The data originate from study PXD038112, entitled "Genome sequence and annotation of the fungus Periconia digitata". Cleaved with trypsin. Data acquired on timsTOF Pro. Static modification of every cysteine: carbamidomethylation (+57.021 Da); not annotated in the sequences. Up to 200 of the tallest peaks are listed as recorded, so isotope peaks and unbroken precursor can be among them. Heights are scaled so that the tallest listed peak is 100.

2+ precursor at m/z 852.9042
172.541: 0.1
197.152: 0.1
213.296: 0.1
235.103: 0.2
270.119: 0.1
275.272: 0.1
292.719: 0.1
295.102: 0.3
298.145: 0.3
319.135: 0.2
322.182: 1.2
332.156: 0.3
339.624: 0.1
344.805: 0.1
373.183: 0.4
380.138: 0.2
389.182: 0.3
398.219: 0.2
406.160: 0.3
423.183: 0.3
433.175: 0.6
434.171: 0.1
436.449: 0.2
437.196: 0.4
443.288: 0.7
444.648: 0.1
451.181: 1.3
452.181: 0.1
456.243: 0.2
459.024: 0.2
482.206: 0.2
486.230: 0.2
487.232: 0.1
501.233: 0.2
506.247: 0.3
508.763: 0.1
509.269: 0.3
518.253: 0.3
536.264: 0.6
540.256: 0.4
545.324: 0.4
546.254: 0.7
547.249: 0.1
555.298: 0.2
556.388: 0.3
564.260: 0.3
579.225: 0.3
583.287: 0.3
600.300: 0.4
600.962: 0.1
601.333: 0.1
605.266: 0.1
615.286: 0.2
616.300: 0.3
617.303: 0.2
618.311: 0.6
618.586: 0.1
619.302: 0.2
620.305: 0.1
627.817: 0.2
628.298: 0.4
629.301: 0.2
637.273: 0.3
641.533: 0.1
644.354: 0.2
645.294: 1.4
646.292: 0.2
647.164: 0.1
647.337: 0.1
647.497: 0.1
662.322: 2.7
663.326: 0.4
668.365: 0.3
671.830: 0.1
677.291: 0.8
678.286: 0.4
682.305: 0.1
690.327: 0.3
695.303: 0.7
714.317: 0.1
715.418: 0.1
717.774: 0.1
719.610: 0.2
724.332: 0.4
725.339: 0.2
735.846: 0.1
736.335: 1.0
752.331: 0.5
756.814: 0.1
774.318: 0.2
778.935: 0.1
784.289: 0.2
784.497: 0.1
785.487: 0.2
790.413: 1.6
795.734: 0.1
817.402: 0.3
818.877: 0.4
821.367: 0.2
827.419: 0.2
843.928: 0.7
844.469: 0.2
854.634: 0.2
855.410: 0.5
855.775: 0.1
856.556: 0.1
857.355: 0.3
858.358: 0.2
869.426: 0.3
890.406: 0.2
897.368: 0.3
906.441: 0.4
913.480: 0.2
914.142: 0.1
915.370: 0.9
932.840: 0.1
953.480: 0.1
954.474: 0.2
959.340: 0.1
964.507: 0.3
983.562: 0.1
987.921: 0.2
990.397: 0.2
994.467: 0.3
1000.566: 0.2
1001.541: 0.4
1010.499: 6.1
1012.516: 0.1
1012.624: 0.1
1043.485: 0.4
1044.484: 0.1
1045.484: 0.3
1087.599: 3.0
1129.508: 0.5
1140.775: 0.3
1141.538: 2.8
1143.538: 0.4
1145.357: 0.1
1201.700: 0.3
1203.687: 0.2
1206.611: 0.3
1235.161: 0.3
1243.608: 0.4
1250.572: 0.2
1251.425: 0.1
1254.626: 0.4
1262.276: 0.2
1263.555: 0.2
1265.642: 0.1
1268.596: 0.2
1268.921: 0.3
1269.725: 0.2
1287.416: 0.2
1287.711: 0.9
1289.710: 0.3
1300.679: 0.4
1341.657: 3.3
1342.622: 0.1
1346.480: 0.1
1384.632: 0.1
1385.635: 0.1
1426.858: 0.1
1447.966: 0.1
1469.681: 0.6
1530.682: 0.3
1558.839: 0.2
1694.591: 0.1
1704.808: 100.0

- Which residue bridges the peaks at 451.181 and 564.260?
  gap=113.079; residue=leucine or isoleucine (L/I); residue mass=113.084

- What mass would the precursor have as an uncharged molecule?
  With 1.00728 as the proton mass, (m/z − 1.00728) × 2 = 1703.794 Da.

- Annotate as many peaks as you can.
  y2 +FR = 322.182 | y5 +PQD = 662.322 | y6 +K = 790.413 | y7 +Y = 953.480 | y8 +G = 1010.499 | y9 +M = 1141.538 | y10 +I = 1254.626 | y10 2+ = 627.817 | y11 +S = 1341.657 | y12 2+ +E = 735.846 | b2 +AY = 235.103 | b4 +ES = 451.181 | b5 +I = 564.260 | b6 +M = 695.303 | b7 +G = 752.331 | b9 +YK = 1043.485 | b11 +PQ = 1268.596 | b13 +DF = 1530.682 | y4-H2O = 547.249 | y5-NH3 = 645.294 | y10-NH3 2+ = 619.302 | b4-H2O = 433.175 | b5-H2O = 546.254 | b6-H2O = 677.291 | b8-H2O = 897.368 | b11-H2O = 1250.572 | a4 = 423.183 | a5 = 536.264 | a7 = 724.332 | b4 M+1 = 452.181 | y5-NH3 M+1 = 646.292 | y5 M+1 = 663.326 | a7 M+1 = 725.339 | b9 M+1 = 1044.484

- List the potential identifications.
  AYESIMGYKPQDFR
Confidence in the match: 99%

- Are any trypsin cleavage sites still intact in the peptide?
  The peptide contains none.

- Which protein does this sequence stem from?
  Elongation of fatty acids protein (PDIGIT_LOCUS3076, A0A9W4U738), residues 29 to 42.

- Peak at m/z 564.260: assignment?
  m/z 564.260 is labelled b5, which refers to the first 5 residues (AYESI), charge 1+.

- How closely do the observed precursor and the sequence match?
  Against the calculated m/z of 852.9061, the error is -2.3 ppm.